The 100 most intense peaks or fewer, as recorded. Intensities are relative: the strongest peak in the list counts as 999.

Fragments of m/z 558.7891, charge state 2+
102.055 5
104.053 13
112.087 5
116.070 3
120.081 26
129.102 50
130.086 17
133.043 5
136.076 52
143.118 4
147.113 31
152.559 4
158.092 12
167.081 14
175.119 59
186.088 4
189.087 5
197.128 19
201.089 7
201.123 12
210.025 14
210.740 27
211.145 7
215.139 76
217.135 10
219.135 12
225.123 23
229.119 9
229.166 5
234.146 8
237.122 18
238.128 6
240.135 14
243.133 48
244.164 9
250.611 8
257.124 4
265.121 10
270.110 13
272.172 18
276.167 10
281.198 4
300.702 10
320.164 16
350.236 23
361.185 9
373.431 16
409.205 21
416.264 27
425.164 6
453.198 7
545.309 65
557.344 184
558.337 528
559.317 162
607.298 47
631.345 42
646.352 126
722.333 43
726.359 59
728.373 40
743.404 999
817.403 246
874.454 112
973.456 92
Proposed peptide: ELMPTEQLR
Est. probability: 99%
Modified residues: none | Formula: C47H81N13O16S | Calculated mass: 1115.5645 Da | Precursor error: -0.8 ppm | Bonds covered: 6 of 8 | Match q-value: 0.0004 | Taxon: Chlamydomonas reinhardtii | Precursor neutral mass: 1115.564 Da | Stretches of unproven order: E1-L2, Q7-L8
Annotated peaks:
102.055: a1
104.053: immonium M
112.087: immonium R-17
158.092: y1-17
175.119: y1
215.139: a2
225.123: b2-18
243.133: b2
416.264: y3
545.309: y4
646.352: y5
743.404: y6
874.454: y7

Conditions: Species: Chlamydomonas reinhardtii. The sample: material: cells, membrane-enriched pellet; treatment: UV-B; time: 16 h; medium: High Salt Medium. Proteins were subjected to digestion with trypsin. The data come from Q Exactive HF.